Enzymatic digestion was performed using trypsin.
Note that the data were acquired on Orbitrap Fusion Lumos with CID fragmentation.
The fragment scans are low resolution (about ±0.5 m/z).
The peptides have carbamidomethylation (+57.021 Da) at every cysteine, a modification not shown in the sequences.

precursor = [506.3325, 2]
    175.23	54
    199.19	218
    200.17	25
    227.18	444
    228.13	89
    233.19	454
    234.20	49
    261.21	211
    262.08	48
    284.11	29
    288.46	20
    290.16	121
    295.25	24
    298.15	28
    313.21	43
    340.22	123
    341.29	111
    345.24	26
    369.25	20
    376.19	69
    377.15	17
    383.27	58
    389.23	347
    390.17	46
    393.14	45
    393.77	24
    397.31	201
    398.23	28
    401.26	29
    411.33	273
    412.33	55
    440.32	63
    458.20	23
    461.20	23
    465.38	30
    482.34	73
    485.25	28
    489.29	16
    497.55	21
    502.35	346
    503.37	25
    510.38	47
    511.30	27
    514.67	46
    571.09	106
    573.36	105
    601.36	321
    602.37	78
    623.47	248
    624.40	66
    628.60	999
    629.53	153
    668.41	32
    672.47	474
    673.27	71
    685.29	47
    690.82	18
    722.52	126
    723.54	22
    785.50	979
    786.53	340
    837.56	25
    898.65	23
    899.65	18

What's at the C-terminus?
R = arginine.

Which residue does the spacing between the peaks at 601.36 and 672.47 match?
Here the gap is 71.11, a match for alanine (A) with its residue mass of 71.04.

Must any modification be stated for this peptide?
No modifications to list.

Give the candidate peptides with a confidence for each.
ILLAVLVDR, very strong, 99%

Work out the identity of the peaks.
y1 at 175.23, a2 at 199.19, b2 at 227.18, y2 at 290.16, b3 at 340.22, a4 at 383.27, y3 at 389.23, y3 isotope at 390.17, b4 at 411.33, b4 isotope at 412.33, a5 at 482.34, y4-NH3 at 485.25, y4 at 502.35, y4 isotope at 503.37, b5 at 510.38, y5 at 601.36, y5 isotope at 602.37, b6 at 623.47, b6 isotope at 624.40, y6 at 672.47, y6 isotope at 673.27, b7 at 722.52, b7 isotope at 723.54, y7 at 785.50, y7 isotope at 786.53, b8 at 837.56, y8 at 898.65

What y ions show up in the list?
y1, y2, y3, y4, y5, y6, y7 and y8.